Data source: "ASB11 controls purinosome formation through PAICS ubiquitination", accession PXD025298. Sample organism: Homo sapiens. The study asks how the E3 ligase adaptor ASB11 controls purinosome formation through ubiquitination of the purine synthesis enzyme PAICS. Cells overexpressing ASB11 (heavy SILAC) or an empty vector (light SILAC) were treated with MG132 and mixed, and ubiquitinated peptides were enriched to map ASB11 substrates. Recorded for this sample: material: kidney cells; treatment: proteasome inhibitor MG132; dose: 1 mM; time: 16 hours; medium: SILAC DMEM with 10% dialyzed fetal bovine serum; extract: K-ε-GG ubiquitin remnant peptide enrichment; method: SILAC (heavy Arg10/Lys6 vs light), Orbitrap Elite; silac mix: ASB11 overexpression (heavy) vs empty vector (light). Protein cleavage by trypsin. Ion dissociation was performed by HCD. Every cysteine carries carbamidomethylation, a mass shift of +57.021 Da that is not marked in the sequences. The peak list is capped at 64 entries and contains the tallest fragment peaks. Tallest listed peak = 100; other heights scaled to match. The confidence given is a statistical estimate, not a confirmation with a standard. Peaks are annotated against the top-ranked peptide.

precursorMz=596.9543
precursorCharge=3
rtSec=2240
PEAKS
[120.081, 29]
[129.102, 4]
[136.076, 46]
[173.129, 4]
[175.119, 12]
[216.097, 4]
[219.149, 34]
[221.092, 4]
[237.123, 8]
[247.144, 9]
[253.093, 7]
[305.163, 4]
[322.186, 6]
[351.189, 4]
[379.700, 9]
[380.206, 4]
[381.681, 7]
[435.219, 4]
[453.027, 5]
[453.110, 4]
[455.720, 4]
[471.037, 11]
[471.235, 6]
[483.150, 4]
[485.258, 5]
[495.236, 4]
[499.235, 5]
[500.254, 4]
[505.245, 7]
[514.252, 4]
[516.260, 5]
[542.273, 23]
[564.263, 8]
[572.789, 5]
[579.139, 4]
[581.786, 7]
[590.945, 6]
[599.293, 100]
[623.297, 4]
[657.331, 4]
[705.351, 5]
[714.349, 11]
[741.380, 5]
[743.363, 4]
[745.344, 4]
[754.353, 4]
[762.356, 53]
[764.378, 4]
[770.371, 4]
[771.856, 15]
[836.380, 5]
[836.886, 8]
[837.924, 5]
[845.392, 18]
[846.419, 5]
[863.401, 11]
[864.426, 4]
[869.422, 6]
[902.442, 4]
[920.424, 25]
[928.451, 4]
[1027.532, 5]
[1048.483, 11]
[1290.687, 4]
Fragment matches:
175.119 y1
322.186 y2
485.258 y3
542.273 y4
599.293 y5
762.356 y6
381.681 y6(2+)
863.401 y7
920.424 y8
1048.483 y9
714.349 y11(2+)
771.856 y12(2+)
845.392 y13(2+)
247.144 b2
499.235 b4
869.422 b6
435.219 b6(2+)
514.252 b8(2+)
305.163 y2-NH3
836.380 y13-H2O(2+)
836.886 y13-NH3(2+)
505.245 b8-H2O(2+)
219.149 a2
471.235 a4
590.945 precursor-H2O(3+)
221.092 int(YG)
253.093 int(DH)
380.206 int(HK(gg))
495.236 int(DHK(gg))
623.297 int(DHK(gg)Q)
120.081 immonium F
136.076 immonium Y
First choice: VFDHK(gg)QGTYGGYFR - high
PTMs: a diglycine remnant of ubiquitin on K5 | Chemical formula: C82H113N23O23 | Calculated monoisotopic mass: 1787.8380 Da | Cleavages seen: 13 of 13 | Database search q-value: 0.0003 | Stretches of unproven order: none